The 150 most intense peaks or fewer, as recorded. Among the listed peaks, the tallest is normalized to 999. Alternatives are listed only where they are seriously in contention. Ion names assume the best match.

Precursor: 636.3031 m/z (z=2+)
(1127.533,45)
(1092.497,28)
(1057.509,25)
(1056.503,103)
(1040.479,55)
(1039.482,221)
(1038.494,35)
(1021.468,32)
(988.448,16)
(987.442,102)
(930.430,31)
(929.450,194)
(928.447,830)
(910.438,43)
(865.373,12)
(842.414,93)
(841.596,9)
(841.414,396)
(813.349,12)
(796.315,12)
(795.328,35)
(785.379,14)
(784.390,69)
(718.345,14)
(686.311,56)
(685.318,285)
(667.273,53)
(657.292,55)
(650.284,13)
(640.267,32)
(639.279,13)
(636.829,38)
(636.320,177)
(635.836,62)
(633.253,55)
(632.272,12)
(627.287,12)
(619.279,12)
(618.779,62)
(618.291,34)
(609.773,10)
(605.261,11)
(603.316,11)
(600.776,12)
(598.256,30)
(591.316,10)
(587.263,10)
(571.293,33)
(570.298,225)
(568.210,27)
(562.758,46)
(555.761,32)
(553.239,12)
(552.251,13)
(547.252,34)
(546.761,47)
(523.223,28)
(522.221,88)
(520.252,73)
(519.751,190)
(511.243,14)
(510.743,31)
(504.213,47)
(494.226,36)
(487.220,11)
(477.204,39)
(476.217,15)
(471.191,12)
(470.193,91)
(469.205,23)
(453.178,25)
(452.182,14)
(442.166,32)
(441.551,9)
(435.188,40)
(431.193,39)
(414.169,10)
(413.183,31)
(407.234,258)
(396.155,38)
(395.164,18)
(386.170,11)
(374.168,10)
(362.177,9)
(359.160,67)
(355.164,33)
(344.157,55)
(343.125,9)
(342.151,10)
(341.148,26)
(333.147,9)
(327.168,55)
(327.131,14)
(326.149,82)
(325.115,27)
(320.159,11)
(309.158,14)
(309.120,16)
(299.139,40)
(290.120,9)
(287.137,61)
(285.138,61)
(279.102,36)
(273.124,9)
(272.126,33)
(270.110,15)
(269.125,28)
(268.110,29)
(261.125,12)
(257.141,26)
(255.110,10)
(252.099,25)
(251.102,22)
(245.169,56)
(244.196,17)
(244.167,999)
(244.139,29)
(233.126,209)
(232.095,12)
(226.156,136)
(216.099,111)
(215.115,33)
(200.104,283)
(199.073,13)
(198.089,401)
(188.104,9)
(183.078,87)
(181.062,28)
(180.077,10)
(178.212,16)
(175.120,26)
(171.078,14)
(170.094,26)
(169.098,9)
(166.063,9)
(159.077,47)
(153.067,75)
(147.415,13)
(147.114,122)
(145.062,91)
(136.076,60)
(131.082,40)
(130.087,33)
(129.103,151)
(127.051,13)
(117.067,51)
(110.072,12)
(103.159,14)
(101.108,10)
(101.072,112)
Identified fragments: [(147.11, "y1"), (244.17, "y2"), (407.23, "y3"), (570.30, "y4"), (685.32, "y5"), (784.39, "y6"), (841.41, "y7"), (928.45, "y8"), (1056.50, "y9"), (1127.53, "y10"), (145.06, "b2"), (216.10, "b3"), (344.16, "b4"), (431.19, "b5"), (865.37, "b9"), (129.10, "y1-H2O"), (130.09, "y1-NH3"), (226.16, "y2-H2O"), (910.44, "y8-H2O"), (1038.49, "y9-H2O"), (1039.48, "y9-NH3"), (519.75, "y9-H2O++"), (555.76, "y10-NH3++"), (127.05, "b2-H2O"), (198.09, "b3-H2O"), (326.15, "b4-H2O"), (327.13, "b4-NH3"), (413.18, "b5-H2O"), (414.17, "b5-NH3"), (470.19, "b6-H2O"), (471.19, "b6-NH3"), (117.07, "a2"), (188.10, "a3"), (627.29, "precursor-H2O++"), (131.08, "int. SA-CO"), (159.08, "int. SA"), (200.10, "int. AQ"), (233.13, "int. YP-CO"), (251.10, "int. DY-CO"), (255.11, "int. QSG-H2O"), (261.13, "int. YP"), (269.13, "int. SAQ-H2O"), (272.13, "int. GVD"), (273.12, "int. QSG"), (279.10, "int. DY"), (287.14, "int. SAQ"), (359.16, "int. SGVD"), (374.17, "int. SAQS"), (435.19, "int. GVDY"), (442.17, "int. DYY"), (101.07, "Imm-Q"), (101.11, "Imm-K"), (136.08, "Imm-Y"), (245.17, "y2 M+1"), (520.25, "y9-H2O++ M+1"), (571.29, "y4 M+1"), (686.31, "y5 M+1"), (842.41, "y7 M+1"), (929.45, "y8 M+1"), (1040.48, "y9-NH3 M+1"), (1057.51, "y9 M+1")]
Sequence: GSAQSGVDYYPK (firm)
Formula: C56H82N14O20
Precursor mass error: +6.8 ppm
Intensity explained: 73%
Bonds covered: 10 of 11
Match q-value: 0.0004
Order not fixed by the main ion series: G1-S2

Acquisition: Sample conditions: run type: standard; material: synthetic tryptic peptide pool. Acquisition: HCD on Orbitrap Fusion ETD. Source: synthetic peptides.